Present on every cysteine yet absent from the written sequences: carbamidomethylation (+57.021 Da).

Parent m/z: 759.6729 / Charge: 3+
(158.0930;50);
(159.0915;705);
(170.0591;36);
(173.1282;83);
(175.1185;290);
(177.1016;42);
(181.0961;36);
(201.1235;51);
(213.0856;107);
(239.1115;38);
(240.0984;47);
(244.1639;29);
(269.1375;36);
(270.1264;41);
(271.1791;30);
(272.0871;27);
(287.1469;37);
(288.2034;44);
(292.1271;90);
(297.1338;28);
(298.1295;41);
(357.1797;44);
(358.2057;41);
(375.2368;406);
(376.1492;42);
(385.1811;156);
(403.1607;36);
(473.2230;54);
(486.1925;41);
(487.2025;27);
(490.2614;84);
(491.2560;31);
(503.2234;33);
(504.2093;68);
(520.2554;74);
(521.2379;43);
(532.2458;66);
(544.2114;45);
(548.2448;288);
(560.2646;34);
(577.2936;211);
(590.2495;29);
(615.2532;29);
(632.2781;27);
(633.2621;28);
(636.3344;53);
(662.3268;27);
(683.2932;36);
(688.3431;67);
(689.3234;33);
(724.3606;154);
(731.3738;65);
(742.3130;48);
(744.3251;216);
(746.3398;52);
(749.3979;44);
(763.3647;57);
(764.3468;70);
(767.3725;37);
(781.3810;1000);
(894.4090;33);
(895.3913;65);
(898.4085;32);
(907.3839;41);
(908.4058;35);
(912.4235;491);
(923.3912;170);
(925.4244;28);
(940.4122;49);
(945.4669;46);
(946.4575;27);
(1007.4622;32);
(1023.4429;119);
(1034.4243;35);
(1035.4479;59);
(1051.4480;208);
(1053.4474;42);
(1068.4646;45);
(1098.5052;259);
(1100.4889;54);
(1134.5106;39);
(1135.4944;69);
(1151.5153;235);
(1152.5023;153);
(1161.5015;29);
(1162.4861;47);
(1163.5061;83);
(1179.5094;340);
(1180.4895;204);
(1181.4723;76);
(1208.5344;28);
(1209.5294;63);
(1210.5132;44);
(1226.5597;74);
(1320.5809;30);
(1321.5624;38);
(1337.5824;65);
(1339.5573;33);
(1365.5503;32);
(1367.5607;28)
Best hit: [+42.0106]-RGEYPDYQQWMGFSDSIR
How sure: good
Modified residues: acetylation on the N-terminus
Calculated monoisotopic mass: 2275.9957 Da
Mass error: +0.5 ppm
Bond coverage: 13 of 17
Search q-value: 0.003
Order not shown by the fragments: R1-E3, P5-Y7
Ions assigned: {"158.09": "y1-NH3", "159.09": "imm(W)", "173.13": "int SI-CO", "175.12": "y1", "201.12": "int SI", "213.09": "int PD", "239.11": "b2-NH3", "271.18": "y2-NH3", "288.20": "y2", "292.13": "int YQ", "358.21": "y3-NH3", "375.24": "y3", "376.15": "int YPD", "385.18": "b3", "490.26": "y4", "504.21": "int PDYQ", "548.24": "b4", "560.26": "y5-NH3", "577.29": "y5", "590.25": "b9 2+", "683.29": "b10 2+", "724.36": "y6", "742.31": "b6-H2O", "763.36": "y7-H2O", "764.35": "y7-NH3", "781.38": "y7", "894.41": "y8-H2O", "895.39": "y8-NH3", "912.42": "y8", "923.39": "b7", "1034.42": "b8-NH3", "1051.45": "b8", "1098.51": "y9", "1151.52": "a9", "1161.50": "b9-H2O", "1162.49": "b9-NH3", "1179.51": "b9", "1208.53": "y10-H2O", "1209.53": "y10-NH3", "1226.56": "y10", "1337.58": "y11-NH3"}

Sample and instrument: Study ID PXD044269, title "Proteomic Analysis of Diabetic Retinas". Taxonomy: Mus musculus. Enzyme used for proteolysis: trypsin. The mass spectrometer used was LTQ Orbitrap Velos, with HCD as the fragmentation method.